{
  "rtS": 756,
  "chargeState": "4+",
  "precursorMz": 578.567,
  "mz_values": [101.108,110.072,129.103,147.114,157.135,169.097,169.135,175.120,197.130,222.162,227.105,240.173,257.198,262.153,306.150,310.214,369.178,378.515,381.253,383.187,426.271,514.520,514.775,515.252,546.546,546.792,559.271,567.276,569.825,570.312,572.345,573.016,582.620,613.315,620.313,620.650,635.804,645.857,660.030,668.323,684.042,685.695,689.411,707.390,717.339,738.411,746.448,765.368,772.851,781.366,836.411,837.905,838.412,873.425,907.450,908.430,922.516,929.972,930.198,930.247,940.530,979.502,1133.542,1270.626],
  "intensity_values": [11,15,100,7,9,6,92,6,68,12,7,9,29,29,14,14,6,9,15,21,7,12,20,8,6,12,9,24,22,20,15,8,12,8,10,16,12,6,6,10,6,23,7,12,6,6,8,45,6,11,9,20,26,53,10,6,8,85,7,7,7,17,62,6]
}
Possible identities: {"KKPVIAIQYHPEAAPGPHDSR": 0.99}
Modifications: none
Formula: C104H163N31O29
Monoisotopic mass: 2310.2233 Da
Share of listed intensity explained: 83%
Identified fragments: y1 +R at 175.120 | y2 +S at 262.153 | y5(2+) +PHD at 306.150 | y6 +G at 668.323 | y7 +P at 765.368 | y7(2+) at 383.187 | y8 +A at 836.411 | y9 +A at 907.450 | y11 +PE at 1133.542 | y11(2+) at 567.276 | y11(3+) at 378.515 | y12(2+) +H at 635.804 | y13(2+) +Y at 717.339 | y14(2+) +Q at 781.366 | y15(2+) +I at 837.905 | y16(2+) +A at 873.425 | y16(3+) at 582.620 | y17(2+) +I at 929.972 | y17(3+) at 620.313 | y18(2+) +V at 979.502 | y19(3+) +P at 685.695 | y19(4+) at 514.520 | y20(4+) +K at 546.546 | b2 +KK at 257.198 | b2(2+) at 129.103 | b19(3+) at 684.042 | y14-NH3(2+) at 772.851 | b2-NH3 at 240.173 | a1 at 101.108 | internal AP at 169.097 | internal PV-CO at 169.135 | internal PV at 197.130 | internal PE at 227.105 | internal PVI at 310.214 | internal PEAA at 369.178 | internal PVIA at 381.253 | internal IAIQ at 426.271 | immonium H at 110.072 | y19(4+) iso1 at 514.775 | y20(4+) iso1 at 546.792 | y17(3+) iso1 at 620.650 | y15(2+) iso1 at 838.412

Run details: The sample: material: cells; genotype: wild type; treatment: electron donor: ethanol; dose: 20 mM; medium: sulfate basal medium with cobalt and vitamin B12; time: mid-exponential phase. Protein digestion was performed with trypsin. How were the spectra acquired? On Orbitrap Exploris 480, using HCD.